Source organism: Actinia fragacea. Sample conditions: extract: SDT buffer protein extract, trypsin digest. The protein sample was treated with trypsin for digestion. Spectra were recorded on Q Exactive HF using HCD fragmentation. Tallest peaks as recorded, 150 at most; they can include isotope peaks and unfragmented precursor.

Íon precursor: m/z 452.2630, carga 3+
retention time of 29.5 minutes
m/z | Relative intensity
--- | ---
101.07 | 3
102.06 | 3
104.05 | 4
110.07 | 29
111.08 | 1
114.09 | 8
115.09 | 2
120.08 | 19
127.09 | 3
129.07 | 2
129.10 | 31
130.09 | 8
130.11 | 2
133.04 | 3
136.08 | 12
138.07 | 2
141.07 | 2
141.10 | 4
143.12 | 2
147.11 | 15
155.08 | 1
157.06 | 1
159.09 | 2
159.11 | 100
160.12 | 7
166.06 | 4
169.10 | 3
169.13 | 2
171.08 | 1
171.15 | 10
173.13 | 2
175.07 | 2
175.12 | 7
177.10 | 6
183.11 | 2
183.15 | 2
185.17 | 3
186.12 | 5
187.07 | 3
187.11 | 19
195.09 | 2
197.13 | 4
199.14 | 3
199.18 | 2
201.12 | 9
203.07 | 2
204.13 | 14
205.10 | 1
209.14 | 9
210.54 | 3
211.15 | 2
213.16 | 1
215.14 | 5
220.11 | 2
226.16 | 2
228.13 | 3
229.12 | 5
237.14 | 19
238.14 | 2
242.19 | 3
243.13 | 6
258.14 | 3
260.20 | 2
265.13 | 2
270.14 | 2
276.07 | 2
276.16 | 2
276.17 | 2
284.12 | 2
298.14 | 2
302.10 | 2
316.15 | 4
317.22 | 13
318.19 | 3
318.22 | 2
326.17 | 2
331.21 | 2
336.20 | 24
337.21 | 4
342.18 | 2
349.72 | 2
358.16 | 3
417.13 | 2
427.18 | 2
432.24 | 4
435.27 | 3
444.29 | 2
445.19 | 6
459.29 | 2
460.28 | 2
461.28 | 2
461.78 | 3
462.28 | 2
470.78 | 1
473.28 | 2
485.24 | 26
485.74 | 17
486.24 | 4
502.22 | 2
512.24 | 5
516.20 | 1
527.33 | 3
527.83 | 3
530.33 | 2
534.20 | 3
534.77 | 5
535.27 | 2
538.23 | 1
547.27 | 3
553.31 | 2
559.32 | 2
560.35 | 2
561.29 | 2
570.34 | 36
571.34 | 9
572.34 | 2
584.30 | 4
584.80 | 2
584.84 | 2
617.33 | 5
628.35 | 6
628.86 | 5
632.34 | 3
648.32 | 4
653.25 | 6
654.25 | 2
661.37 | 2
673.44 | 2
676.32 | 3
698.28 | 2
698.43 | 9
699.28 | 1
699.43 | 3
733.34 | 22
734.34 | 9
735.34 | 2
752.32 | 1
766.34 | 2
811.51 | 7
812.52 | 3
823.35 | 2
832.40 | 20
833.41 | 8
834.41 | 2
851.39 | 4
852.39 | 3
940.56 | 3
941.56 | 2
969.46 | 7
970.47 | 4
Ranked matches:
1. VSDIELKPGQIR [0.99]
Theoretical neutral mass: 1353.7616 Da | Mass error: +4.1 ppm | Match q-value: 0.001 | Protein match: 2-oxoglutarate-dependent dioxygenase gloC-like (LOC116307872, A0A6P8JBI7) | Observed mass: 1353.767 Da
Explained peaks:
  101.07 imm(Q)
  102.06 imm(E)
  159.11 a2
  160.12 a2 M+1
  169.10 b2-H2O
  175.12 y1
  187.11 b2
  284.12 b3-H2O
  298.14 int. SDI-H2O
  316.15 int. SDI
  349.72 y6^2
  358.16 int. DIE
  445.19 int. SDIE
  461.78 y8-H2O^2
  462.28 y8-H2O^2 M+1
  470.78 y8^2
  473.28 y4
  527.33 y9^2
  527.83 y9^2 M+1
  553.31 y5-NH3
  570.34 y5
  571.34 y5 M+1
  572.34 y5 M+2
  584.84 y10^2
  628.35 y11^2
  628.86 y11^2 M+1
  698.43 y6
  699.43 y6 M+1
  811.51 y7
  812.52 y7 M+1
  940.56 y8
  941.56 y8 M+1
Further peaks fit a co-eluting peptide: SVVVHVGEDDLGK, charge 3, m/z 451.91; its peaks: y1 147.11, y2 204.13, y3 317.22, y4 432.24, y5 547.27, y6 676.32, y7 733.34, y8 832.40, y9 969.46